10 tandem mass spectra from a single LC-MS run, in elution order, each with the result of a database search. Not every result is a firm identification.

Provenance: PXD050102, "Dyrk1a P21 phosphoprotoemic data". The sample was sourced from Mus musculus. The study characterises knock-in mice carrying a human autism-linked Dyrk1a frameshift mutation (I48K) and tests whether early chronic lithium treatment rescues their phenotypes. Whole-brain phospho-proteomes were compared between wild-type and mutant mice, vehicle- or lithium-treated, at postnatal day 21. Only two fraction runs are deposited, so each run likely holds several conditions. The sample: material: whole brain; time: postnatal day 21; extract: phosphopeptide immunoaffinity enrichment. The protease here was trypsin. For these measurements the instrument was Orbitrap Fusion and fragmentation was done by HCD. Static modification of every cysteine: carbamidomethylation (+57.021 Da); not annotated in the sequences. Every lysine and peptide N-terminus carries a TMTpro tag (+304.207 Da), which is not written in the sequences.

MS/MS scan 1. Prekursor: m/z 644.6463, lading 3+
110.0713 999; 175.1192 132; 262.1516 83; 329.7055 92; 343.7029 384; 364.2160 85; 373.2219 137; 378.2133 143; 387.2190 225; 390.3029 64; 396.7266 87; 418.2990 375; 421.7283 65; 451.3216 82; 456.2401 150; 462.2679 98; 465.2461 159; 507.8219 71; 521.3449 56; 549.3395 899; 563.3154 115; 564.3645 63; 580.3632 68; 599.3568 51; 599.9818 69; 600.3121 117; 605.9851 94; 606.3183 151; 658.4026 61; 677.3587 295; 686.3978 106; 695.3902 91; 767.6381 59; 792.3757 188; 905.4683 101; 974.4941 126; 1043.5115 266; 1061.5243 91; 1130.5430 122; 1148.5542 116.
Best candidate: LMHSSS[+79.9663]LN[+0.9840]NTSISR (90%)
Precursor error: +1.4 ppm
Interpreted peaks: 175.1192 is y1 +R | 262.1516 is y2 +S | 462.2679 is y4 +SI | 563.3154 is y5 +T | 677.3587 is y6 +N | 905.4683 is y8 +LN[+0.9840] | 418.2990 is b1 +L | 549.3395 is b2 +M | 686.3978 is b3 +H | 343.7029 is b3++ | 387.2190 is b4++ +S | 974.4941 is y9-H3PO4 | 1061.5243 is y10-H3PO4 | 1148.5542 is y11-H3PO4 | 378.2133 is b4-H2O++ | 421.7283 is b5-H2O++ | 465.2461 is b6-H3PO4++ | 390.3029 is a1 | 521.3449 is a2 | 658.4026 is a3 | 110.0713 is imm. H

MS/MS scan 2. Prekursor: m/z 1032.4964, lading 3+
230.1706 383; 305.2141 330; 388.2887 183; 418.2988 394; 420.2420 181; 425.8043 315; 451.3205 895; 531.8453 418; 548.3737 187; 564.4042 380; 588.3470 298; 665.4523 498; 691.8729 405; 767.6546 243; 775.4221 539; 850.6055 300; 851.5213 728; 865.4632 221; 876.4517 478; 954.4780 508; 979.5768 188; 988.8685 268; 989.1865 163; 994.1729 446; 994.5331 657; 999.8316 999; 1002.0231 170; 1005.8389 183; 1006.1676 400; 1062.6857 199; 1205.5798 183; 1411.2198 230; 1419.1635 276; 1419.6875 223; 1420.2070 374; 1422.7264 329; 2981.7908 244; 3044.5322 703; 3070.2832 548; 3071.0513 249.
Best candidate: DPAS[+79.9663]GTMNRLESSGCSGGVNWPK (50%); else N[+0.9840]GLHRPVST[+79.9663]DFAQYNSYGDISGGVR (10%); else LCPSNRT[+79.9663]EETTAQPQESSFPK (5%)
Interpreted peaks under the best match: 451.3205 is y1 +K | 548.3737 is y2 +P | 420.2420 is b1 +D | 1205.5798 is y20-H3PO4++ | 999.8316 is p-H3PO4+++ | 305.2141 is intact tag

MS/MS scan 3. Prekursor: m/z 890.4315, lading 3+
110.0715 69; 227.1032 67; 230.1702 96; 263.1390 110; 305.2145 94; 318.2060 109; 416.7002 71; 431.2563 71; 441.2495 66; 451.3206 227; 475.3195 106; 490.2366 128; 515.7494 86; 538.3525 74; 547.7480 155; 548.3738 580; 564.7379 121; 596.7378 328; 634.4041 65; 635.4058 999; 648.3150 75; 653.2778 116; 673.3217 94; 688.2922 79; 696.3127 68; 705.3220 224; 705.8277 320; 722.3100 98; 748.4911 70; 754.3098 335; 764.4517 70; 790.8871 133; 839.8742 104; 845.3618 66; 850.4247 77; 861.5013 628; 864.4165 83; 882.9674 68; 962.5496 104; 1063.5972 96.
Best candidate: SM[+15.9949]SHS[+79.9663]FDLSDVTTPESPK (40%); else SM[+15.9949]S[+79.9663]HSFDLSDVTTPESPK (30%); else S[+79.9663]M[+15.9949]SHSFDLSDVTTPESPK (25%)
Positional isomers that this scan does not fully resolve.
Interpreted peaks under the best match: 451.3206 is y1 +K | 548.3738 is y2 +P | 635.4058 is y3 +S | 318.2060 is y3++ | 764.4517 is y4 +E | 861.5013 is y5 +P | 431.2563 is y5++ | 962.5496 is y6 +T | 1063.5972 is y7 +T | 596.7378 is b7++ | 653.2778 is b8++ +L | 754.3098 is b10++ +SD | 416.7002 is b5-H3PO4++ | 490.2366 is b6-H3PO4++ | 547.7480 is b7-H3PO4++ | 705.3220 is b10-H3PO4++ | 845.3618 is b12-H2O++ | 227.1032 is int. PE | 110.0715 is imm. H | 305.2145 is intact tag | 705.8277 is b10-H3PO4++ isotope

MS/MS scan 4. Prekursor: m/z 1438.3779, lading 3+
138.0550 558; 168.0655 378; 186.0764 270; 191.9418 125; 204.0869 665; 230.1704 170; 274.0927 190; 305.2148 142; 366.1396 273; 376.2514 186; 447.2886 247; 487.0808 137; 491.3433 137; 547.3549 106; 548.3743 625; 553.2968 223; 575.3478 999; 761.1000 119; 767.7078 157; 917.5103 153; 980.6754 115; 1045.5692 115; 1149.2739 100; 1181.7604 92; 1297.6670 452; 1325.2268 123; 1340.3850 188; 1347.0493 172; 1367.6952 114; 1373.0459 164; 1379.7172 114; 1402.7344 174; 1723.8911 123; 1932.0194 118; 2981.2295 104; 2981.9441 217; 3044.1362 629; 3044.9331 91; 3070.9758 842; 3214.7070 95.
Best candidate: AAQPPT[+79.9663]ETAES[+79.9663]S[+79.9663]QAEEEKDAVDEAKPK (20%); else AAQPPT[+79.9663]ET[+79.9663]AES[+79.9663]SQAEEEKDAVDEAKPK (15%); else AAQPPT[+79.9663]ET[+79.9663]AESS[+79.9663]QAEEEKDAVDEAKPK (15%); else AAQPPTET[+79.9663]AES[+79.9663]S[+79.9663]QAEEEKDAVDEAKPK (5%)
Positional isomers that this scan does not fully resolve.
Interpreted peaks under the best match: 548.3743 is y2 +PK | 980.6754 is y3 +K | 376.2514 is b1 +A | 447.2886 is b2 +A | 575.3478 is b3 +Q | 547.3549 is a3 | 305.2148 is intact tag

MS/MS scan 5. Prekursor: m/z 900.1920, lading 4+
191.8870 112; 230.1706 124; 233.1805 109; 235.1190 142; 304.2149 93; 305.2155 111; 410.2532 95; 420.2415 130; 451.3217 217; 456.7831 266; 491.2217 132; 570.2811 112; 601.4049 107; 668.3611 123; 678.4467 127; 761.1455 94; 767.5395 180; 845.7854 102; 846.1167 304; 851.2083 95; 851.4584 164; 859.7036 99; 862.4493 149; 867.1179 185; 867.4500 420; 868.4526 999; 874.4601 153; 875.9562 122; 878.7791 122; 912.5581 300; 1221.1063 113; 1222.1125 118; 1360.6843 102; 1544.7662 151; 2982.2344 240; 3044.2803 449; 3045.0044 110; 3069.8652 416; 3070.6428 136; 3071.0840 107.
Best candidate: DGNKS[+79.9663]QDS[+79.9663]GIAEM[+15.9949]EELPVPHNIK selected as M+1 (60%)
Interpreted peaks: 451.3217 is y1 +K | 678.4467 is y3 +NI | 912.5581 is y5 +PH | 456.7831 is y5++ | 420.2415 is b1 +D | 668.3611 is b7-H3PO4++ | 305.2155 is intact tag

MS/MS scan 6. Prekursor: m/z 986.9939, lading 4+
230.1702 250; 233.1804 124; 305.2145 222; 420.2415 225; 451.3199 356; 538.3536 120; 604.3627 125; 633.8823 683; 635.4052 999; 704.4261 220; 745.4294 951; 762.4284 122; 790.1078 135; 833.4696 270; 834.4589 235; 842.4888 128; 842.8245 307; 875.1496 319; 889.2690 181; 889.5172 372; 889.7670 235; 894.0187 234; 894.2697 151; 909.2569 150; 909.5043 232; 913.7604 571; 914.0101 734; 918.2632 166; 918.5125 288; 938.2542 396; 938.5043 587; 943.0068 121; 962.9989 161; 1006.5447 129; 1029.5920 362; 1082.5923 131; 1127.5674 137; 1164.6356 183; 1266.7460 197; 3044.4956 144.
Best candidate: DIATEKPGS[+79.9663]PVKST[+79.9663]PAS[+79.9663]PVQS[+79.9663]PSK (45%); else DIATEKPGS[+79.9663]PVKS[+79.9663]TPAS[+79.9663]PVQS[+79.9663]PSK (20%); else DIATEKPGS[+79.9663]PVKS[+79.9663]T[+79.9663]PAS[+79.9663]PVQSPSK (10%); else DIATEKPGS[+79.9663]PVKS[+79.9663]T[+79.9663]PASPVQS[+79.9663]PSK (10%)
Positional isomers that this scan does not fully resolve.
Interpreted peaks under the best match: 451.3199 is y1 +K | 538.3536 is y2 +S | 635.4052 is y3 +P | 420.2415 is b1 +D | 604.3627 is b3 +IA | 834.4589 is b5 +TE | 1266.7460 is b6 +K | 633.8823 is b6++ | 704.4261 is y4-H3PO4 | 745.4294 is b9-H3PO4++ | 305.2145 is intact tag

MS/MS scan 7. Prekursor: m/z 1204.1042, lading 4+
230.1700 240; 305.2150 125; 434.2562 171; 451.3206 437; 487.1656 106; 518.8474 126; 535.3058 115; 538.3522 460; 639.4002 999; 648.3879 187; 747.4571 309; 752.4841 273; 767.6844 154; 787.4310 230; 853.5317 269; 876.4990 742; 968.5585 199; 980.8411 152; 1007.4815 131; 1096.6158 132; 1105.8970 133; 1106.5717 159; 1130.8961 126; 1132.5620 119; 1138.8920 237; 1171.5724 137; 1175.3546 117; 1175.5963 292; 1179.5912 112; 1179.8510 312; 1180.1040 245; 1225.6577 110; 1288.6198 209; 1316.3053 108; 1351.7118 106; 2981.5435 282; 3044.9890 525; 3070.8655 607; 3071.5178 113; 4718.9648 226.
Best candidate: ETLVEPGS[+79.9663]FSQQN[+0.9840]GDHPKPALDTGYETEQDTITSK (35%); else ETLVEPGS[+79.9663]FSQQNGDHPKPALDTGYETEQDTITSK selected as M+1 (20%); else ETLVEPGSFSQQNGDHPKPALDT[+79.9663]GYETEQDTITSK selected as M+1 (10%); else ETLVEPGSFSQQNGDHPKPALDTGYET[+79.9663]EQDTITSK selected as M+1 (10%)
Interpreted peaks under the best match: 451.3206 is y1 +K | 538.3522 is y2 +S | 639.4002 is y3 +T | 752.4841 is y4 +I | 853.5317 is y5 +T | 968.5585 is y6 +D | 1096.6158 is y7 +Q | 1225.6577 is y8 +E | 1351.7118 is y19++ | 434.2562 is b1 +E | 535.3058 is b2 +T | 648.3879 is b3 +L | 747.4571 is b4 +V | 876.4990 is b5 +E | 1007.4815 is b16-H3PO4++ | 1179.5912 is p-H3PO4++++ | 305.2150 is intact tag | 1179.8510 is p-H3PO4++++ isotope | 1180.1040 is p-H3PO4++++ 2nd isotope

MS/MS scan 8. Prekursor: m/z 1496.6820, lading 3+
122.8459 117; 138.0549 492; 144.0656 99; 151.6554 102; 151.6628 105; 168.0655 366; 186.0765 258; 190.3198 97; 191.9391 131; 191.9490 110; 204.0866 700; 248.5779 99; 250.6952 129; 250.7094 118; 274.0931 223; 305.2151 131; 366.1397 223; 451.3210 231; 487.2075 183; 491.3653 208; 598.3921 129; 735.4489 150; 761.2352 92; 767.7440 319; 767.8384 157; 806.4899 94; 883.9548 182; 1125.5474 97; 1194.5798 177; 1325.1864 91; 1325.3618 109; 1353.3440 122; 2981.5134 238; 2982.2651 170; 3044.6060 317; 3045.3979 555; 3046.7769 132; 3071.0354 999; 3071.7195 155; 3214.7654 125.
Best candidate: EAQSYQNS[+79.9663]PVSTATNQDAGYGS[+79.9663]PFSEGSDQLAHFK selected as M+1 (30%); else EAQSYQNS[+79.9663]PVS[+79.9663]TATNQDAGYGSPFSEGSDQLAHFK selected as M+1 (5%)
Positional isomers that this scan does not fully resolve.
Interpreted peaks under the best match: 451.3210 is y1 +K | 598.3921 is y2 +F | 735.4489 is y3 +H | 806.4899 is y4 +A | 883.9548 is y13++ | 1125.5474 is b7 | 2982.2651 is y25-NH3 | 1194.5798 is b8-H3PO4 | 305.2151 is intact tag

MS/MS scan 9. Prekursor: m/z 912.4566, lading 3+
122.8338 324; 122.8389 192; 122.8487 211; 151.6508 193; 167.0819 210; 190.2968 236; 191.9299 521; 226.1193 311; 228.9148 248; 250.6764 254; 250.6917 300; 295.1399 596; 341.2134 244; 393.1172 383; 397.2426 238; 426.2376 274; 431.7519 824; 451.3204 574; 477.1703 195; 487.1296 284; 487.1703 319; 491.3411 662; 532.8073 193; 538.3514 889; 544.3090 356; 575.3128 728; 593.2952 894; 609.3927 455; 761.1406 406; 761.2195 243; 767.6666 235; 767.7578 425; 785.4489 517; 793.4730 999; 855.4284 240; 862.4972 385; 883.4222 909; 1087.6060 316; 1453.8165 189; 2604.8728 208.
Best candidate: SNS[+79.9663]PLPSIQLQPQS[+79.9663]PSASK selected as M+1 (85%)
Interpreted peaks: 451.3204 is y1 +K | 538.3514 is y2 +S | 609.3927 is y3 +A | 793.4730 is y5 +PS | 397.2426 is y5++ | 593.2952 is y8++ +PQS[+79.9663] | 883.4222 is b5 | 862.4972 is y6-H3PO4 | 431.7519 is y6-H3PO4++ | 1087.6060 is y8-H3PO4 | 544.3090 is y8-H3PO4++ | 575.3128 is b3-H3PO4 | 785.4489 is b5-H3PO4 | 855.4284 is a5 | 226.1193 is int. QP | 393.1172 is int. PQS[+79.9663] | 426.2376 is int. PSIQ

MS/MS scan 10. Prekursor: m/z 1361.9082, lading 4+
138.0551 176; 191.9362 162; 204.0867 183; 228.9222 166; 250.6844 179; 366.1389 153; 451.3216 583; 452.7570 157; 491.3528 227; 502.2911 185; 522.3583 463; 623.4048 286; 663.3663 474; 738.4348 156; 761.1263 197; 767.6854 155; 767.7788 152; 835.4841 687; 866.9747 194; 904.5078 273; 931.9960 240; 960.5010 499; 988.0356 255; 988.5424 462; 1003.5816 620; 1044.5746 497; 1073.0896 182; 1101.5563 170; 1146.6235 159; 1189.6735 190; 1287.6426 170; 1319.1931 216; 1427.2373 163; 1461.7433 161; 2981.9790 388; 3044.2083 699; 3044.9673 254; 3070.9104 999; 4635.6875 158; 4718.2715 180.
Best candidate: TQEPAEPQKDELLGFTDQSFS[+79.9663]PEDAESLS[+79.9663]VLSVVS[+79.9663]PDTAK (20%); else TQEPAEPQKDELLGFTDQS[+79.9663]FS[+79.9663]PEDAESLSVLSVVS[+79.9663]PDTAK (20%); else TQEPAEPQKDELLGFTDQSFS[+79.9663]PEDAES[+79.9663]LSVLSVVS[+79.9663]PDTAK (20%); else TQEPAEPQKDELLGFT[+79.9663]DQSFS[+79.9663]PEDAESLSVLSVVS[+79.9663]PDTAK (10%)
Positional isomers that this scan does not fully resolve.
Interpreted peaks under the best match: 451.3216 is y1 +K | 522.3583 is y2 +A | 623.4048 is y3 +T | 738.4348 is y4 +D | 835.4841 is y5 +P | 1101.5563 is y7 +VS[+79.9663] | 1287.6426 is y9 +SV | 663.3663 is b3 +TQE | 960.5010 is b6 +PAE | 866.9747 is b10++ | 988.0356 is b12++ +EL | 1044.5746 is b13++ +L | 1073.0896 is b14++ +G | 1146.6235 is b15++ +F | 904.5078 is y6-H3PO4 | 452.7570 is y6-H3PO4++ | 1003.5816 is y7-H3PO4 | 502.2911 is y7-H3PO4++ | 1189.6735 is y9-H3PO4 | 1427.2373 is b20-NH3++ | 988.5424 is b12++ isotope